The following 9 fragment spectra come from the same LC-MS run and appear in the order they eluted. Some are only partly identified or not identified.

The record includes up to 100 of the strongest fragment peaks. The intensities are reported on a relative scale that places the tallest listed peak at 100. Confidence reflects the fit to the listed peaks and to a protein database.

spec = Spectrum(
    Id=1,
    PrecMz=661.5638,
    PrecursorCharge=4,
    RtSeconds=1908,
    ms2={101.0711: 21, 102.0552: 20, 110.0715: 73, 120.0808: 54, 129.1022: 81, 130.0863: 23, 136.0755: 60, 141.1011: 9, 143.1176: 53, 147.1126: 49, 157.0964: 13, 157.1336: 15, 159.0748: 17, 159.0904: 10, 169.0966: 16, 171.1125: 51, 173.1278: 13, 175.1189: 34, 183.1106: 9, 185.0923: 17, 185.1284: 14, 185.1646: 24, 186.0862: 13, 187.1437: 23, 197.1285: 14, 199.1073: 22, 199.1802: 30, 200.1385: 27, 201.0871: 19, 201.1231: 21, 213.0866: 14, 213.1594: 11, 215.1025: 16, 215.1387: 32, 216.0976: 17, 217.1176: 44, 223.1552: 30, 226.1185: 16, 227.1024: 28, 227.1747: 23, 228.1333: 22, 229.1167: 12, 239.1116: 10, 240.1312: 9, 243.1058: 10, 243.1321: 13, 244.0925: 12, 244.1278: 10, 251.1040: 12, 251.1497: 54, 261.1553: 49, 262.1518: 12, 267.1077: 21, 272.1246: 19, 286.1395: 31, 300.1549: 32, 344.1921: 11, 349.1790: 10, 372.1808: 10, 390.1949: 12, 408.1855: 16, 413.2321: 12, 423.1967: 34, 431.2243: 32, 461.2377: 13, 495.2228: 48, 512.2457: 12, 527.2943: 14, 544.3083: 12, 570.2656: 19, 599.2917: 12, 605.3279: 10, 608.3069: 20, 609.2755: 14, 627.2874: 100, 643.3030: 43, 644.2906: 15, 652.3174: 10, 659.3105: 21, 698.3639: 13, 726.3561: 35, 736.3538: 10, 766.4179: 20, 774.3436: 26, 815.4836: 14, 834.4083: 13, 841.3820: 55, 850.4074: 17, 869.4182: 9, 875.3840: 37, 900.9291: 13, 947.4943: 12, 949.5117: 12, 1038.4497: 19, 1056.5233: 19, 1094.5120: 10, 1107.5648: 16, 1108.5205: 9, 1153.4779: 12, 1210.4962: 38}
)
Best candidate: HLGDFGVDPESASHTQINQLSGGM(ox)K with an M+2 precursor
Probability correct: 0.99
Elemental formula: C111H173N33O40S
Fragment assignments: 147.1126 = y1; 495.2228 = y5; 608.3069 = y6; 850.4074 = y8; 900.9291 = y17 2+; 251.1497 = b2; 423.1967 = b4; 570.2656 = b5; 627.2874 = b6; 726.3561 = b7; 841.3820 = b8; 129.1022 = y1-H2O; 130.0863 = y1-NH3; 344.1921 = y4-CH4SO; 431.2243 = y5-CH4SO; 239.1116 = y5-H2O 2+; 544.3083 = y6-CH4SO; 609.2755 = b6-H2O; 1108.5205 = b21-H2O 2+; 223.1552 = a2; 599.2917 = a6; 698.3639 = a7; 272.1246 = internal GVD; 286.1395 = internal LGD; 101.0711 = imm. Q; 102.0552 = imm. E; 110.0715 = imm. H; 120.0808 = imm. F

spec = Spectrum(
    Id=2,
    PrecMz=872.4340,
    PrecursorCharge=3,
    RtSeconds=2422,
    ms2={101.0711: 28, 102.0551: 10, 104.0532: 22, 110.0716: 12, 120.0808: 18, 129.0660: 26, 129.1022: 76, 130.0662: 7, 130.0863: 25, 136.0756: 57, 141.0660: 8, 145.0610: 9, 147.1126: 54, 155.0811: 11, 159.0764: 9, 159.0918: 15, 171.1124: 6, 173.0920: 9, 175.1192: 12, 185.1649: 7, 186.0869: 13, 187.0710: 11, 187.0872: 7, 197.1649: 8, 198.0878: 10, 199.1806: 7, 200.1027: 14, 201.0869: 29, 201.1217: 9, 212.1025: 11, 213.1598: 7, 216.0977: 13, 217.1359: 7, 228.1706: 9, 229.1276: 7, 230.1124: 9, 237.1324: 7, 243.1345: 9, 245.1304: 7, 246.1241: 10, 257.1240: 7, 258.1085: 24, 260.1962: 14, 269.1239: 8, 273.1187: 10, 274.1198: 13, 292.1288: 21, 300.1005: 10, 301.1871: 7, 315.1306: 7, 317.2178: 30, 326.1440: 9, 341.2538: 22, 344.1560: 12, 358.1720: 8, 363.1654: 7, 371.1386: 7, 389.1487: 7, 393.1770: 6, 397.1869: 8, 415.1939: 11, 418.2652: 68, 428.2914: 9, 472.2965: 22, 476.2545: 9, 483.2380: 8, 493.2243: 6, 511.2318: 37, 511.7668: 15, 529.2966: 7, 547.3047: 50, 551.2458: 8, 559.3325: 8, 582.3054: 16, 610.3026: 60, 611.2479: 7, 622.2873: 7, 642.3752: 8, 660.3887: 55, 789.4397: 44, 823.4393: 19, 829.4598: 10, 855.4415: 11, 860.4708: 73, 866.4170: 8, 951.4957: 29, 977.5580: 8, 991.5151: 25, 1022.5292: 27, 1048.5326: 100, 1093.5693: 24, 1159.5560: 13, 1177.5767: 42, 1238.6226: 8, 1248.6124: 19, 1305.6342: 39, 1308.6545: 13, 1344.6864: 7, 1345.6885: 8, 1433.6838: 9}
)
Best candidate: KVIMSTYQAASGAGAEGMAELETGIK with an M+2 precursor
Probability correct: 0.99
Elemental formula: C111H185N29O39S2
Fragment assignments: 147.1126 = y1; 260.1962 = y2; 317.2178 = y3; 418.2652 = y4; 547.3047 = y5; 660.3887 = y6; 789.4397 = y7; 860.4708 = y8; 991.5151 = y9; 1048.5326 = y10; 1177.5767 = y11; 1248.6124 = y12; 1305.6342 = y13; 1433.6838 = y15; 228.1706 = b2; 341.2538 = b3; 472.2965 = b4; 559.3325 = b5; 823.4393 = b7; 951.4957 = b8; 476.2545 = b8 2+; 1022.5292 = b9; 511.7668 = b9 2+; 1093.5693 = b10; 1308.6545 = b13; 129.1022 = y1-H2O; 130.0863 = y1-NH3; 201.1217 = y4-NH3 2+; 529.2966 = y5-H2O; 1159.5560 = y11-H2O; 129.0660 = internal GA; 141.0660 = internal AS-H2O; 145.0610 = internal SG; 159.0764 = internal AS; 171.1124 = internal GI; 173.0920 = internal AE-CO; 185.1649 = internal VI-CO; 186.0869 = internal GAG; 187.0710 = internal EG; 198.0878 = internal ASG-H2O; 200.1027 = internal QA; 201.0869 = internal AE; 212.1025 = internal AAS-H2O; 213.1598 = internal VI; 216.0977 = internal ASG; 217.1359 = internal IM-CO; 230.1124 = internal AAS; 243.1345 = internal EL; 245.1304 = internal IM; 257.1240 = internal GAGA; 258.1085 = internal GAE; 273.1187 = internal SGAG; 292.1288 = internal YQ; 315.1306 = internal GAEG; 358.1720 = internal QAAS; 363.1654 = internal YQA; 389.1487 = internal AEGM; 393.1770 = internal TYQ; 101.0711 = imm. Q; 102.0551 = imm. E; 104.0532 = imm. M; 136.0756 = imm. Y

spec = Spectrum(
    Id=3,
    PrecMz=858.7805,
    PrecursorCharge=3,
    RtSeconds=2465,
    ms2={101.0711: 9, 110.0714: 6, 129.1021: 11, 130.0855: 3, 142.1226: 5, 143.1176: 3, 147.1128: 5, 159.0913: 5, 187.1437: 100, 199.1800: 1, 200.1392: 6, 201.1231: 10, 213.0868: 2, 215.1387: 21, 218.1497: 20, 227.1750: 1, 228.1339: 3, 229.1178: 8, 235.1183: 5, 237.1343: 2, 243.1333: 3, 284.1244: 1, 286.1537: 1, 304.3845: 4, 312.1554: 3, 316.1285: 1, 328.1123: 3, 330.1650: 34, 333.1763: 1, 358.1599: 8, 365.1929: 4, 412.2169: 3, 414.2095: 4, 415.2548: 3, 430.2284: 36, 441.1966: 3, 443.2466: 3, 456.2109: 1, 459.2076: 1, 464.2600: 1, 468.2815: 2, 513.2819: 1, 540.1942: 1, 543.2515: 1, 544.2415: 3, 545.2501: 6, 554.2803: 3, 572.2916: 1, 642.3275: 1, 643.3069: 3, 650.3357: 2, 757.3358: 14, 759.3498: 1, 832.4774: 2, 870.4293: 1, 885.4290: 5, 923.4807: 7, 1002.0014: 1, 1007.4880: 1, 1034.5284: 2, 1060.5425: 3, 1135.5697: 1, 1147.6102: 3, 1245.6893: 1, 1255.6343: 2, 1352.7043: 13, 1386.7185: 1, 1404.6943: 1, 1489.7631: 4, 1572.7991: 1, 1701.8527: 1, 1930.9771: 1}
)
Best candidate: TIDLEWVQVHPTGLVKPDDPDAK with an M+1 precursor
Probability correct: 0.95
Elemental formula: C116H181N29O37
Fragment assignments: 147.1128 = y1; 218.1497 = y2; 333.1763 = y3; 430.2284 = y4; 545.2501 = y5; 757.3358 = y7; 885.4290 = y8; 1352.7043 = y13; 1489.7631 = y14; 215.1387 = b2; 330.1650 = b3; 443.2466 = b4; 572.2916 = b5; 129.1021 = y1-H2O; 130.0855 = y1-NH3; 200.1392 = y2-H2O; 201.1231 = y2-NH3; 412.2169 = y4-H2O; 312.1554 = b3-H2O; 554.2803 = b5-H2O; 1572.7991 = b14-NH3; 187.1437 = a2; 415.2548 = a4; 213.0868 = internal PD; 228.1339 = internal VQ; 229.1178 = internal ID; 235.1183 = internal HP; 237.1343 = internal VH; 243.1333 = internal LE; 284.1244 = internal PDA; 286.1537 = internal WV; 316.1285 = internal EW; 328.1123 = internal PDD; 358.1599 = internal DLE; 365.1929 = internal QVH; 414.2095 = internal WVQ; 456.2109 = internal KPDD; 464.2600 = internal VQVH; 468.2815 = internal PTGLV; 513.2819 = internal WVQV; 540.1942 = internal PDDPD; 543.2515 = internal EWVQ; 544.2415 = internal DLEW; 101.0711 = imm. Q; 110.0714 = imm. H; 159.0913 = imm. W

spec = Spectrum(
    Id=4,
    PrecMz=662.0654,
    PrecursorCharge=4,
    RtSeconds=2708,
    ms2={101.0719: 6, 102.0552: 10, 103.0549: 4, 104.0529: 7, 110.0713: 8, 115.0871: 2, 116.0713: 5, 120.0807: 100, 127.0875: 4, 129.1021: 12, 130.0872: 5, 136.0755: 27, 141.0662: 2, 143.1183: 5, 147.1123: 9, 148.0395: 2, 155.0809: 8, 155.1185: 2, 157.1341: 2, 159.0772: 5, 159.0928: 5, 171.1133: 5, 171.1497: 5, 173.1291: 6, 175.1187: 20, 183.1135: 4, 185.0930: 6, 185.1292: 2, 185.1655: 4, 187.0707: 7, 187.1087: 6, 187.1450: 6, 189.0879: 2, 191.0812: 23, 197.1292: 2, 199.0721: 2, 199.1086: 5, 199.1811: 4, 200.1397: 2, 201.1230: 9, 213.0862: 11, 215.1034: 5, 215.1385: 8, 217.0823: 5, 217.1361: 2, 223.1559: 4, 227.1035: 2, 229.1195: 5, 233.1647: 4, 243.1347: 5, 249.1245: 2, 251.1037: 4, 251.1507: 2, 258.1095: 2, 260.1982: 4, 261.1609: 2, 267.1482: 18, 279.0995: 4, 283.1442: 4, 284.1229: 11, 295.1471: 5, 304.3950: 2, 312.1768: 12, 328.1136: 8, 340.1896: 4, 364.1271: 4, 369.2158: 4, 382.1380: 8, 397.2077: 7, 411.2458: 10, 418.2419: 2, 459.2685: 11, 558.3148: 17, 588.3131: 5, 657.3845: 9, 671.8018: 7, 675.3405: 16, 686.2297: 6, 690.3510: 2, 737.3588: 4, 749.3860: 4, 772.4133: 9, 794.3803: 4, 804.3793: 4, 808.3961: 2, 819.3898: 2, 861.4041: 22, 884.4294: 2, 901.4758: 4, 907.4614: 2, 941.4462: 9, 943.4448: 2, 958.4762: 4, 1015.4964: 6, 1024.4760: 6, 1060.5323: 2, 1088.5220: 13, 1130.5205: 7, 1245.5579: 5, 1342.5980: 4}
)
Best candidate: no confident match

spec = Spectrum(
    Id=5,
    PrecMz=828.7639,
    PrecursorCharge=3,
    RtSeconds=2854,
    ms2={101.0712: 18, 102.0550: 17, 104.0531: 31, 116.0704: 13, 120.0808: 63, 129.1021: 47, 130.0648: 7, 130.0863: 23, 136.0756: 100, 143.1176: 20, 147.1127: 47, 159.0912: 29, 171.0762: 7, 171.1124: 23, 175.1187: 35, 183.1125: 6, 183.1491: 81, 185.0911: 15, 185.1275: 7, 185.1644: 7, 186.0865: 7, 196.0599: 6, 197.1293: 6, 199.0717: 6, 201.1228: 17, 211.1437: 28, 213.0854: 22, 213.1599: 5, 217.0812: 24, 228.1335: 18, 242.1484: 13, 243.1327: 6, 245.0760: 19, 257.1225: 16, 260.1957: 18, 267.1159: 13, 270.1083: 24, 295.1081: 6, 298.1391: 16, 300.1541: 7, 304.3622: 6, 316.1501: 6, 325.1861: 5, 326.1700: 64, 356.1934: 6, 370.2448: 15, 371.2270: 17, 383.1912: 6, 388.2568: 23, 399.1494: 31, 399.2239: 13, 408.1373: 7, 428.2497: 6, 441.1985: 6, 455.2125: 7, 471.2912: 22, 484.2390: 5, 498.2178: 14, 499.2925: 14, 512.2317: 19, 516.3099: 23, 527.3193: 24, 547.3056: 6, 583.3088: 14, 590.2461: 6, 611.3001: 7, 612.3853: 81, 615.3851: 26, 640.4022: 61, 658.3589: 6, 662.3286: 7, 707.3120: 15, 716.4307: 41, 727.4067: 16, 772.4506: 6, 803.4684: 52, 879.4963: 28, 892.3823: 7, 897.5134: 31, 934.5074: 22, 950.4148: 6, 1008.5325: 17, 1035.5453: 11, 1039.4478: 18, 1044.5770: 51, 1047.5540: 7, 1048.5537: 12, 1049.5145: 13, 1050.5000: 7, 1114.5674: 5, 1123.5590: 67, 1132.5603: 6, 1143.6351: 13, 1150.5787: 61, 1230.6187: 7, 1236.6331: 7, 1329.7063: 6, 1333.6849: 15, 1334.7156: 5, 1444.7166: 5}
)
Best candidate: KGLEVLYMTDPIDEYTVQQLK with an M+1 precursor
Probability correct: 0.99
Elemental formula: C112H179N25O36S
Fragment assignments: 147.1127 = y1; 260.1957 = y2; 388.2568 = y3; 516.3099 = y4; 615.3851 = y5; 716.4307 = y6; 879.4963 = y7; 1008.5325 = y8; 1123.5590 = y9; 1236.6331 = y10; 1333.6849 = y11; 428.2497 = b4; 527.3193 = b5; 640.4022 = b6; 803.4684 = b7; 934.5074 = b8; 1035.5453 = b9; 1150.5787 = b10; 129.1021 = y1-H2O; 130.0863 = y1-NH3; 370.2448 = y3-H2O; 371.2270 = y3-NH3; 499.2925 = y4-NH3; 658.3589 = y11-H2O 2+; 1132.5603 = b10-H2O; 1230.6187 = b11-NH3; 300.1541 = internal GLE; 326.1700 = internal DPI; 356.1934 = internal VQQ; 399.2239 = internal GLEV; 408.1373 = internal DEY; 441.1985 = internal DPID; 455.2125 = internal PIDE; 101.0712 = imm. Q; 102.0550 = imm. E; 104.0531 = imm. M; 136.0756 = imm. Y

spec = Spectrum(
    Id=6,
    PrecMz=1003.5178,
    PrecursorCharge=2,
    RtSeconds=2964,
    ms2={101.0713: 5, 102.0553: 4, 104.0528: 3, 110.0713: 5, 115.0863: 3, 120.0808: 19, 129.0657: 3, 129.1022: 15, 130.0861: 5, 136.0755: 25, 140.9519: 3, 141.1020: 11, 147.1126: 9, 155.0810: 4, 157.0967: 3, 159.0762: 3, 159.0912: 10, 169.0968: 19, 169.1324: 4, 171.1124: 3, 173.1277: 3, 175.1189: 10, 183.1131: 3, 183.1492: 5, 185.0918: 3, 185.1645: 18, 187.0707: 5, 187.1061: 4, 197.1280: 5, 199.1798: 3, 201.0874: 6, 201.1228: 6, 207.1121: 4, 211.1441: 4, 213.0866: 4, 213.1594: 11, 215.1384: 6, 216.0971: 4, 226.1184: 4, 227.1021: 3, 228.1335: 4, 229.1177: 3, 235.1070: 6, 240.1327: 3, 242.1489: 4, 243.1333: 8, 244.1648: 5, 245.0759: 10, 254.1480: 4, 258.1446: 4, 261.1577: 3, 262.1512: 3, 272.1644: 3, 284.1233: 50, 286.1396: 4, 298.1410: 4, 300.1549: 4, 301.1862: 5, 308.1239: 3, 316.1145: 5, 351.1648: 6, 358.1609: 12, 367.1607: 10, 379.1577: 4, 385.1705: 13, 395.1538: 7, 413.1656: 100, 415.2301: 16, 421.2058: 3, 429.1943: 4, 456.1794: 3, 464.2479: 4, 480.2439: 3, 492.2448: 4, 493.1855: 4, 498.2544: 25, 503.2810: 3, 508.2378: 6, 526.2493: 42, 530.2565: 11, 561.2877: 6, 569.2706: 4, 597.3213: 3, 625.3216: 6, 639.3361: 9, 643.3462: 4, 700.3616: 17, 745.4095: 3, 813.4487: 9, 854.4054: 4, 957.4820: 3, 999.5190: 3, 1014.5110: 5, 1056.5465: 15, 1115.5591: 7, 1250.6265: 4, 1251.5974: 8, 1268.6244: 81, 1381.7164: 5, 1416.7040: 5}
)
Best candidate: not identified

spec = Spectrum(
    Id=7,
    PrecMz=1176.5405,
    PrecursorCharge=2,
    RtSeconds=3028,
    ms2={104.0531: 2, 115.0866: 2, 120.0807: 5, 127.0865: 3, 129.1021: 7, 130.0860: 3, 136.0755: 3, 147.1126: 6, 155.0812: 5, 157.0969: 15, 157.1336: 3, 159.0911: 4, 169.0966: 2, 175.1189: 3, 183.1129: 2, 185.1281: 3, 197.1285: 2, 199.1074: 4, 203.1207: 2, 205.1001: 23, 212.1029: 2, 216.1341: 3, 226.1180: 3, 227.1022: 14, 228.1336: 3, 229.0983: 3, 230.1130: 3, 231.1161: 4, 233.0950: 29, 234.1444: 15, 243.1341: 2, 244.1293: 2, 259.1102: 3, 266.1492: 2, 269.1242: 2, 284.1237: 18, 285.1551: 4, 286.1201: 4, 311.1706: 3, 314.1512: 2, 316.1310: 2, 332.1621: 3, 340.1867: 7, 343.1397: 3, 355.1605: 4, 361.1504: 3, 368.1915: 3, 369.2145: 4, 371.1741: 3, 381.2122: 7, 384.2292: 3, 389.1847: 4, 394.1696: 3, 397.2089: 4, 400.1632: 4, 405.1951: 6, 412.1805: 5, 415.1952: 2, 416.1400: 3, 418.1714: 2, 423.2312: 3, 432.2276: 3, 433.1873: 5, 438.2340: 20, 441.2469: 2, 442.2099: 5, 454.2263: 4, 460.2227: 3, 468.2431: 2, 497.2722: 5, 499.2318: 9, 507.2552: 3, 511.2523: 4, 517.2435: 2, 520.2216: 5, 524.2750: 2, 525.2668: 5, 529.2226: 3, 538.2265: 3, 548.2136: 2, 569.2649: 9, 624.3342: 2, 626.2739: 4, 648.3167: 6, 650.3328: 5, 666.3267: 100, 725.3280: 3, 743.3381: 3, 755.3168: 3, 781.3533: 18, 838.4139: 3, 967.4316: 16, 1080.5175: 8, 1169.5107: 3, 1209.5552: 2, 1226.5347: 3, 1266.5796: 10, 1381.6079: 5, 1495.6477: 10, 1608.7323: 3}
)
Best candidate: TMVGAGPEINDGEIWDPM(ox)GFAK with an M+1 precursor
Probability correct: 0.95
Elemental formula: C103H155N25O34S2
Fragment assignments: 147.1126 = y1; 666.3267 = y6; 781.3533 = y7; 967.4316 = y8; 1080.5175 = y9; 1209.5552 = y10; 1266.5796 = y11; 1381.6079 = y12; 1495.6477 = y13; 1608.7323 = y14; 233.0950 = b2; 332.1621 = b3; 389.1847 = b4; 460.2227 = b5; 517.2435 = b6; 743.3381 = b8; 129.1021 = y1-H2O; 130.0860 = y1-NH3; 314.1512 = b3-H2O; 371.1741 = b4-H2O; 442.2099 = b5-H2O; 499.2318 = b6-H2O; 725.3280 = b8-H2O; 838.4139 = b9-H2O; 205.1001 = a2; 432.2276 = a5; 127.0865 = internal GP-CO; 155.0812 = internal GP; 157.0969 = internal VG; 199.1074 = internal PE-CO; 203.1207 = internal MV-CO; 226.1180 = internal AGP; 227.1022 = internal PE; 228.1336 = internal IN; 231.1161 = internal MV; 243.1341 = internal EI; 284.1237 = internal GPE; 285.1551 = internal VGAG; 340.1867 = internal PEI; 355.1605 = internal AGPE; 397.2089 = internal GPEI; 415.1952 = internal IWD; 416.1400 = internal NDGE; 454.2263 = internal PEIN; 520.2216 = internal PM(ox)GFA; 626.2739 = internal PEINDG; 104.0531 = imm. M; 120.0807 = imm. F; 159.0911 = imm. W

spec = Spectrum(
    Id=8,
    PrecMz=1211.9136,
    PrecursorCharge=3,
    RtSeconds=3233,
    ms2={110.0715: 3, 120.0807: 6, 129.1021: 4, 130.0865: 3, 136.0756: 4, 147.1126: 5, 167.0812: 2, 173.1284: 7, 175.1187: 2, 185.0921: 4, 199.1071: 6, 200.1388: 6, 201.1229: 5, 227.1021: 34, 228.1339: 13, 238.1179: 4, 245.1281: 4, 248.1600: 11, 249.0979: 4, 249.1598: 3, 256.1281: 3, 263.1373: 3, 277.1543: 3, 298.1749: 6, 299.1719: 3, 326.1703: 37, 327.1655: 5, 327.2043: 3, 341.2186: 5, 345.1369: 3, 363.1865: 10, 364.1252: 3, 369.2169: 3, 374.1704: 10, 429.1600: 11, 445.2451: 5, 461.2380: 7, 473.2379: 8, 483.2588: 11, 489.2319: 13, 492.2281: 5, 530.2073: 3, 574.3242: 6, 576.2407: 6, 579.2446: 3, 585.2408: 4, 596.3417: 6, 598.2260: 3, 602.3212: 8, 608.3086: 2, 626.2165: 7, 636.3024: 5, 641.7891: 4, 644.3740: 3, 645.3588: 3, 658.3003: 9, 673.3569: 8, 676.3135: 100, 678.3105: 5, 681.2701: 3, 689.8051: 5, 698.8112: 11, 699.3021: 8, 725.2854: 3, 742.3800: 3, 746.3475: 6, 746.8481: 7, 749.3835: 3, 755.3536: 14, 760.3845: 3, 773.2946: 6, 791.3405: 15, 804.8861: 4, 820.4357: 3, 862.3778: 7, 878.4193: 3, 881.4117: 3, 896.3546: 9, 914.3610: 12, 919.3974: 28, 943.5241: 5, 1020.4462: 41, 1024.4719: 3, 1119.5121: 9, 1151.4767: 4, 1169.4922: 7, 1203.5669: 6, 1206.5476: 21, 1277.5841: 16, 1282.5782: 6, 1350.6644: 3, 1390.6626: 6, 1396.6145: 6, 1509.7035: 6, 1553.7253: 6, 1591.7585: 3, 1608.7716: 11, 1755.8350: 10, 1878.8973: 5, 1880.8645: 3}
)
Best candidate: EM(ox)AEHAAGTPSALNIVFPEVYLASVTGADPSEDTK
Probability correct: 0.65
Competing matches: EM(ox)AAHAE(me)GSPSALNIVFPEVYLASVTGADPSEDTK, probability 0.10; E(me)M(ox)AAHAEGSPSALNIVFPEVYLASVTGADPSEDTK, probability 0.10
Fragment assignments (top candidate): 147.1126 = y1; 248.1600 = y2; 363.1865 = y3; 492.2281 = y4; 676.3135 = y6; 791.3405 = y7; 862.3778 = y8; 919.3974 = y9; 1020.4462 = y10; 1119.5121 = y11; 1206.5476 = y12; 1277.5841 = y13; 1390.6626 = y14; 1553.7253 = y15; 1878.8973 = y18; 914.3610 = b9; 1169.4922 = b12; 1282.5782 = b13; 641.7891 = b13 2+; 1396.6145 = b14; 698.8112 = b14 2+; 1509.7035 = b15; 755.3536 = b15 2+; 1608.7716 = b16; 804.8861 = b16 2+; 1755.8350 = b17; 878.4193 = b17 2+; 129.1021 = y1-H2O; 130.0865 = y1-NH3; 658.3003 = y6-H2O; 896.3546 = b9-H2O; 1151.4767 = b12-H2O; 576.2407 = b12-H2O 2+; 689.8051 = b14-H2O 2+; 746.3475 = b15-H2O 2+; 167.0812 = internal PS-H2O; 173.1284 = internal VT-CO; 185.0921 = internal PS; 199.1071 = internal TP; 200.1388 = internal LN-CO; 201.1229 = internal VT; 227.1021 = internal PE; 228.1339 = internal LN; 238.1179 = internal GTP-H2O; 245.1281 = internal FP; 249.1598 = internal YL-CO; 256.1281 = internal GTP; 263.1373 = internal VY; 277.1543 = internal YL; 299.1719 = internal ALN; 326.1703 = internal PEV; 327.1655 = internal AGTP; 327.2043 = internal NIV; 341.2186 = internal LNI; 345.1369 = internal TGAD; 374.1704 = internal FPE; 429.1600 = internal DPSE; 473.2379 = internal VFPE; 483.2588 = internal PSALN; 489.2319 = internal PEVY; 530.2073 = internal PSEDT; 596.3417 = internal PSALNI; 602.3212 = internal PEVYL; 673.3569 = internal PEVYLA; 110.0715 = imm. H; 120.0807 = imm. F; 136.0756 = imm. Y; 746.8481 = b15-H2O 2+ isotope

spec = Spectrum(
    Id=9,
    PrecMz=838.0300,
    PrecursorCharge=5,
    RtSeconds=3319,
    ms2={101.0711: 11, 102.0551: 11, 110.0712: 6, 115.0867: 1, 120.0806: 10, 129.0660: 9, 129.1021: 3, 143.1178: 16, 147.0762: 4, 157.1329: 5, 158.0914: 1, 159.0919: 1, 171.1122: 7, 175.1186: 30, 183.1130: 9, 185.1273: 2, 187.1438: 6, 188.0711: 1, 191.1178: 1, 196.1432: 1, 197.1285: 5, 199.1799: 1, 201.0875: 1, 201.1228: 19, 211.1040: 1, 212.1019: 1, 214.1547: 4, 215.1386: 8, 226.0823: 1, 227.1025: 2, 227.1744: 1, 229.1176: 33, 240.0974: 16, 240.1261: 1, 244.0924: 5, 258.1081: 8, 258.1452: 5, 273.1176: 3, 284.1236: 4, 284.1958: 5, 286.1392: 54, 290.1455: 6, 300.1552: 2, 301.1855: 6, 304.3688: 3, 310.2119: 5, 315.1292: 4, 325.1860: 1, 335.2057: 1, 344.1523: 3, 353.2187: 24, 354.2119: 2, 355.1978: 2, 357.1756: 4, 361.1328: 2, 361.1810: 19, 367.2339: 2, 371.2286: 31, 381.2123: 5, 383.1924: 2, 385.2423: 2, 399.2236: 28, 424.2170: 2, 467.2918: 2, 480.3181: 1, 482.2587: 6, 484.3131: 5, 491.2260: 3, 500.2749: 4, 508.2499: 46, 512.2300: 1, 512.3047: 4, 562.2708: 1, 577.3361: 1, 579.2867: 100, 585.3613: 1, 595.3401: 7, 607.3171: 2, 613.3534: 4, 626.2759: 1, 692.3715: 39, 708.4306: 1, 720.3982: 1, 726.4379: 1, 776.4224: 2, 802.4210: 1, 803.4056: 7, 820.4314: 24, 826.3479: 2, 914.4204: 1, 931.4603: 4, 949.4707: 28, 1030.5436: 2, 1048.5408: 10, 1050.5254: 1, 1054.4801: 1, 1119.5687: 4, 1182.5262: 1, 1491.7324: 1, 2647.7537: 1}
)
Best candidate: LDGILTLVDAAHIIQHLDDEKPEGVENEAVEQIAFADR with an M+2 precursor
Probability correct: 0.85
Elemental formula: C183H291N49O63
Fragment assignments: 175.1186 = y1; 290.1455 = y2; 361.1810 = y3; 508.2499 = y4; 579.2867 = y5; 692.3715 = y6; 820.4314 = y7; 949.4707 = y8; 1048.5408 = y9; 1119.5687 = y10; 229.1176 = b2; 286.1392 = b3; 399.2236 = b4; 512.3047 = b5; 613.3534 = b6; 726.4379 = b7; 158.0914 = y1-NH3; 273.1176 = y2-NH3; 344.1523 = y3-NH3; 491.2260 = y4-NH3; 802.4210 = y7-H2O; 803.4056 = y7-NH3; 931.4603 = y8-H2O; 211.1040 = b2-H2O; 381.2123 = b4-H2O; 595.3401 = b6-H2O; 708.4306 = b7-H2O; 201.1228 = a2; 258.1452 = a3; 371.2286 = a4; 484.3131 = a5; 585.3613 = a6; 143.1178 = internal GI-CO; 157.1329 = internal IA-CO; 171.1122 = internal GI; 185.1273 = internal IA; 187.1438 = internal LT-CO; 197.1285 = internal LT-H2O; 199.1799 = internal IL-CO; 201.0875 = internal EA; 215.1386 = internal LT; 226.0823 = internal EN-H2O; 227.1025 = internal PE; 227.1744 = internal IL; 240.0974 = internal EQ-H2O; 244.0924 = internal EN; 258.1081 = internal EQ; 284.1236 = internal PEG; 284.1958 = internal GIL; 300.1552 = internal EAV; 315.1292 = internal NEA; 355.1978 = internal EKP; 357.1756 = internal VEQ; 383.1924 = internal PEGV; 385.2423 = internal GILT; 512.2300 = internal PEGVE; 626.2759 = internal PEGVEN; 101.0711 = imm. Q; 102.0551 = imm. E; 110.0712 = imm. H; 120.0806 = imm. F

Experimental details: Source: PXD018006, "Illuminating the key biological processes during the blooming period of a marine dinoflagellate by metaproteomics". Species: Prorocentrum donghaiense. Sample details: material: cells (field phytoplankton); setting: coastal sea, dinoflagellate bloom area; extract: tryptic peptides, high-pH reversed-phase fraction. Proteolysis was carried out with trypsin. The fragmentation method was HCD, and the measurements were made on Q Exactive HF.